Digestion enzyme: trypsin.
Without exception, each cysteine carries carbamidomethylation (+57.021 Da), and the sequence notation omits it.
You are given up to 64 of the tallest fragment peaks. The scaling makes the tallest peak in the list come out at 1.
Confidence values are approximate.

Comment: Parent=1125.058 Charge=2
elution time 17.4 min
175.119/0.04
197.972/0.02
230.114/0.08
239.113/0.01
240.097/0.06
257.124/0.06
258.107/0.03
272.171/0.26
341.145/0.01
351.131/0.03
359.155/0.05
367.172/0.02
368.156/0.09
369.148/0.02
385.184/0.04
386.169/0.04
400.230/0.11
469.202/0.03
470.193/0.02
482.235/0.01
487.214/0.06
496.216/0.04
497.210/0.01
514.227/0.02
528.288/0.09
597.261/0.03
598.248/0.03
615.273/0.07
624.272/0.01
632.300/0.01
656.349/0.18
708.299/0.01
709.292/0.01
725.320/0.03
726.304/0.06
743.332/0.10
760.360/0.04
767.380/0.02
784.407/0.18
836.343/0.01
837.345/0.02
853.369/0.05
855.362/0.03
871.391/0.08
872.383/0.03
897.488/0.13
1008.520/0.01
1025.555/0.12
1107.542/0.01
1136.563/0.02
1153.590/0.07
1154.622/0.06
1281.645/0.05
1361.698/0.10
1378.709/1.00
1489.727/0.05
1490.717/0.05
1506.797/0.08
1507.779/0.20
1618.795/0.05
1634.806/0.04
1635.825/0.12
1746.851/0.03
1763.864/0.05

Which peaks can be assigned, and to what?
1378.709 is y11+, 272.171 is y2+, 784.407 is y6+, 656.349 is y5+, 897.488 is y7+, 1025.555 is y8+, 400.230 is y3+, 743.332 is b6+, 1361.698 is y11-NH3+, 528.288 is y4+, 368.156 is QEQ-H2O internal, 230.114 is b2+, 871.391 is b7+, 615.273 is b5+, 726.304 is b6-NH3+, 240.097 is QE-H2O internal, 487.214 is b4+, 257.124 is QQ internal, 359.155 is b3+, 386.169 is QEQ internal, 385.184 is QQQ internal, 175.119 is y1+, 598.248 is b5-NH3+, 469.202 is b4-H2O+, 597.261 is b5-H2O+, 725.320 is b6-H2O+, 258.107 is QE internal, 767.380 is y6-NH3+, 514.227 is QEQQ internal, 482.235 is QQQP internal, 1008.520 is y8-NH3+, 341.145 is b3-H2O+

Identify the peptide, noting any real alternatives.
- TQEQQQQPQQQLQQQQPR (99%)